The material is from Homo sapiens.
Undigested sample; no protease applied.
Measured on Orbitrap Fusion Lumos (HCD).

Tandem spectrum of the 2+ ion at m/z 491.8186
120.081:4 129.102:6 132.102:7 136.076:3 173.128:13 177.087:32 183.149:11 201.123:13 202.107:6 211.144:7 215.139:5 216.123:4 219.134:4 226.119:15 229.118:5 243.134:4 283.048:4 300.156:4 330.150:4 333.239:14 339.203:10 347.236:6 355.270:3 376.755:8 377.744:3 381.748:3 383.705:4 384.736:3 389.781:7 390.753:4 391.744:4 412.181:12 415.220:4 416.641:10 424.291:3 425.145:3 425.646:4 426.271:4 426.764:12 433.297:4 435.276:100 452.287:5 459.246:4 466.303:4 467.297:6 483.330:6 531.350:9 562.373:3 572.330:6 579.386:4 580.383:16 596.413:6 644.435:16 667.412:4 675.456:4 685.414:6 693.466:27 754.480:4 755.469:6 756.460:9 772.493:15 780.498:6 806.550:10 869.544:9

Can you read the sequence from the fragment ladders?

Precursor m/z = 491.8186, charge = 2+, neutral mass = 981.623 Da.

Take water plus a proton (19.018) as the start and read the y series from the C-terminus:
y2 177.087: +158.069 = a gap consistent with A + S, or G + T
y(n) 531.350: +354.263 = unidentified residues
y(n) 644.435: +113.085 = L/I
y(n) 772.493: +128.058 = Q
y(n) 869.544: +97.051 = P
From the end of the y ladder to the whole peptide (MH+): 113.09 = L/I

We read the b series from the N-terminus, starting from a proton (1.007):
b2 211.144: +210.137 = a gap consistent with L/I + P
b3 339.203: +128.059 = Q
b4 452.287: +113.084 = L/I
b5 580.383: +128.096 = K
b6 693.466: +113.083 = L/I
b7 806.550: +113.084 = L/I
The last b ion falls 158.07 short of MH+ minus water, which corresponds to a gap consistent with A + S, or G + T

These singly charged ions give only part of the sequence: LPQLKLL{158.069}. Any L could be I.

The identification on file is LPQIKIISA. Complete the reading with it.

SA weighs 158.069, for the gap of 158.069.
The whole peptide comes to 981.622 Da, against 981.623 measured.

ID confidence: firm, 99%
Annotation:
m/z 173.128: IS-CO internal
m/z 177.087: y_2
m/z 183.149: a_2
m/z 201.123: IS internal
m/z 211.144: b_2
m/z 226.119: PQ internal
m/z 339.203: b_3
m/z 347.236: b_6++
m/z 355.270: IKI internal
m/z 377.744: y_7-H2O++
m/z 424.291: a_4
m/z 426.271: y_8-H2O++
m/z 426.764: y_8-NH3++
m/z 435.276: y_8++
m/z 452.287: b_4
m/z 467.297: PQIK internal
m/z 483.330: QIKI internal
m/z 531.350: y_5
m/z 562.373: b_5-H2O
m/z 580.383: b_5
m/z 644.435: y_6
m/z 675.456: b_6-H2O
m/z 693.466: b_6
m/z 754.480: y_7-H2O
m/z 755.469: y_7-NH3
m/z 772.493: y_7
m/z 806.550: b_7
m/z 869.544: y_8